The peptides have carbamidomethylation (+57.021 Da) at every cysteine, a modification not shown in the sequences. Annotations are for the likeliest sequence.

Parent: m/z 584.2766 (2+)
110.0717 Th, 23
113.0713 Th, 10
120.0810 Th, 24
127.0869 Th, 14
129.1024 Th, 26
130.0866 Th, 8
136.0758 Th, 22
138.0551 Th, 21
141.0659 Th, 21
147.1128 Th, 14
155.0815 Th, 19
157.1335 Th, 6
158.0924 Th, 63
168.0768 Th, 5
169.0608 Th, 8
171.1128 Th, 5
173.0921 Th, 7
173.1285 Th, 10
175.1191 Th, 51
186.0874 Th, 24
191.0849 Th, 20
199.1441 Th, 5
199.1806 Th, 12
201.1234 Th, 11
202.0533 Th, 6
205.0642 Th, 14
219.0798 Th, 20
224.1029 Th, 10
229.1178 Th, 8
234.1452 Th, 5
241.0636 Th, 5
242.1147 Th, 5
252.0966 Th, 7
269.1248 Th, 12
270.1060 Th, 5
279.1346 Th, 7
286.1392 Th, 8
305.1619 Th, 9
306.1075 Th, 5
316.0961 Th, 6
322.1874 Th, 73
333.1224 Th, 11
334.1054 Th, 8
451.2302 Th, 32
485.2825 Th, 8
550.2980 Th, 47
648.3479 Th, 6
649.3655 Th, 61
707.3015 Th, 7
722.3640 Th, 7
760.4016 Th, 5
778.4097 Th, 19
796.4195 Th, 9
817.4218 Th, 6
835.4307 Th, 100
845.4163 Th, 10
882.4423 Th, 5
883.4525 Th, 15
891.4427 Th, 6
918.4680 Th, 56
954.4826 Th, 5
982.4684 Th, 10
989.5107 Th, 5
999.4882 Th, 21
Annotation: 175.1191 y1 +R, 322.1874 y2 +F, 451.2302 y3 +E, 550.2980 y4 +V, 649.3655 y5 +V, 778.4097 y6 +E, 835.4307 y7 +G, 982.4684 y8 +M[+15.9949], 186.0874 b2 +NA, 333.1224 b3 +M[+15.9949], 305.1619 y2-NH3, 760.4016 y6-H2O, 817.4218 y7-H2O, 918.4680 y8-CH4SO, 989.5107 y9-CH4SO, 168.0768 b2-H2O, 169.0608 b2-NH3, 269.1248 b3-CH4SO, 316.0961 b3-NH3, 158.0924 a2, 191.0849 internal-AM[+15.9949]-CO, 199.1441 internal-VV, 201.1234 internal-EV-CO, 205.0642 internal-M[+15.9949]G, 219.0798 internal-AM[+15.9949], 229.1178 internal-EV, 286.1392 internal-GEV, 334.1054 internal-M[+15.9949]GE, 120.0810 Imm-F
Best candidate: NAM[+15.9949]GEVVEFR
Assignment confidence: confident, 99%
Not ruled out: n/a
Theoretical neutral mass: 1166.5390 Da | Cleavages seen: 8 of 9

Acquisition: The study covers Spodoptera frugiperda and Trichoplusia ni. Recorded for this sample: strain: Sf21; material: cells; extract: tryptic peptides, high pH reversed-phase prefractionated; method: MaxQuant Andromeda peak list, HCD FTMS. Cleavage enzyme: trypsin. Multiply charged fragments may be listed at their singly charged m/z, since the data were charge-deconvoluted.